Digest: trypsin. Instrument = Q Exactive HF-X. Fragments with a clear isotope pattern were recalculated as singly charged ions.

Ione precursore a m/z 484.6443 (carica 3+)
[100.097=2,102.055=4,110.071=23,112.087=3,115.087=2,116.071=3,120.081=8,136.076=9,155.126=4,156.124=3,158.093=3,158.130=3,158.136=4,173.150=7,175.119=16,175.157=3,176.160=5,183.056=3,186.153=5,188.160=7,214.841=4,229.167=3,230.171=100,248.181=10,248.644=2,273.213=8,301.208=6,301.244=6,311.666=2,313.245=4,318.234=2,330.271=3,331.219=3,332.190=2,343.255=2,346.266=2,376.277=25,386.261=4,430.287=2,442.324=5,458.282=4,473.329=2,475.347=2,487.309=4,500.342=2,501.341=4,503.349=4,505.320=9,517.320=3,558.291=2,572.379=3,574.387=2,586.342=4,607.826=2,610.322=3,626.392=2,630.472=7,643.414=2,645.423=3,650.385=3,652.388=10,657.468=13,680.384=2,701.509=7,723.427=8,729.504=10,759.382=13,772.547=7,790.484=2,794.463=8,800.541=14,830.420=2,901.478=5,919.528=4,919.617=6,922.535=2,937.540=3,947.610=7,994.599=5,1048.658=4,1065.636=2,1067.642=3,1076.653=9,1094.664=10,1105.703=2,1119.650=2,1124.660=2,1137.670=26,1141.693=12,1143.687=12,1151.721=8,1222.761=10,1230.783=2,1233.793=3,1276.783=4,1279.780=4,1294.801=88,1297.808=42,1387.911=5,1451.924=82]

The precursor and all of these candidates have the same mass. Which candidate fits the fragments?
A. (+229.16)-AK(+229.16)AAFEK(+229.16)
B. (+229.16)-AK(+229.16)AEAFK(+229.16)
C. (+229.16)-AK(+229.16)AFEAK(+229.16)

Chosen: A ((+229.16)-AK(+229.16)AAFEK(+229.16)). How many b and y ions does each candidate match? 11 for A, 7 for B and 7 for C.

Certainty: almost certain, 99%
Assignments:
ion	m/z
imm. E	102.055
imm. F	120.081
cleaved tag	230.171
a1	273.213
b1	301.208
y1	376.277
y2-H2O	487.309
y2	505.320
a2	630.472
y3	652.388
a3	701.509
y4	723.427
b3	729.504
a4	772.547
y5	794.463
b4	800.541
a5	919.617
b5	947.610
a6	1048.658
b6	1076.653
y6	1151.721
p	1451.924